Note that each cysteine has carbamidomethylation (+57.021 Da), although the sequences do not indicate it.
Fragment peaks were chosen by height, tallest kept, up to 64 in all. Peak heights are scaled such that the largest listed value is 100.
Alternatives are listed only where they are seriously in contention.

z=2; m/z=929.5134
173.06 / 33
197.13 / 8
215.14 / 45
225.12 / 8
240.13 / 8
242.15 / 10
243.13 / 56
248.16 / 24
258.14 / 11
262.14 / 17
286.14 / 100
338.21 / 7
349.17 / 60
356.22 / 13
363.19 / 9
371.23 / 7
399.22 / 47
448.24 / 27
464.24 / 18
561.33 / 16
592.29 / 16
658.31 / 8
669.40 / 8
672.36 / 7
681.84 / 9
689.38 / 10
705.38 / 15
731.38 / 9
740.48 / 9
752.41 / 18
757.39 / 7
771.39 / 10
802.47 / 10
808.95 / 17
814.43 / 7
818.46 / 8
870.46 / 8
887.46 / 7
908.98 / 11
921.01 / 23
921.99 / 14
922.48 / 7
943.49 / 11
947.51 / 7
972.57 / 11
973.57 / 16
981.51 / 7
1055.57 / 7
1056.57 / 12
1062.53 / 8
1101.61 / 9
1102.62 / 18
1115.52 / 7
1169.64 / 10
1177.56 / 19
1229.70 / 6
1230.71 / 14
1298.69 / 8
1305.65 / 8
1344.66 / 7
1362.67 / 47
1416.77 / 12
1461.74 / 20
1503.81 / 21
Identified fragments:
y3+	349.17
b2+	243.13
a2+	215.14
y4+	448.24
precursor-NH3++	921.01
y2+	262.14
y5+	561.33
b3+	356.22
b10+	1056.57
internal LSG	258.14
y9+	972.57
y6+	689.38
y7+	802.47
b11+	1169.64
y10+	1101.61
b2-H2O+	225.12
internal LSG-H2O	240.13
b3-H2O+	338.21
y6-NH3+	672.36
internal LLSG	371.23
y11+	1229.70
Possible peptides:
1. ELLSGEKEGLLQLVSDK (99%)
Molecular formula: C81H140N20O29 | Calculated monoisotopic mass: 1857.0095 Da | Precursor error: +1.5 ppm | Backbone bonds with an ion: 11 of 16 | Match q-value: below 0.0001 | Observed mass: 1857.012 Da

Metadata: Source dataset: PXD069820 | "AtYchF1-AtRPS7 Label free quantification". In terms of species, the sample is from Arabidopsis thaliana. Experimental condition: material: whole seedlings; time: 11 days old. Peptides were produced with trypsin as the protease. Setup: Orbitrap Fusion Lumos, HCD.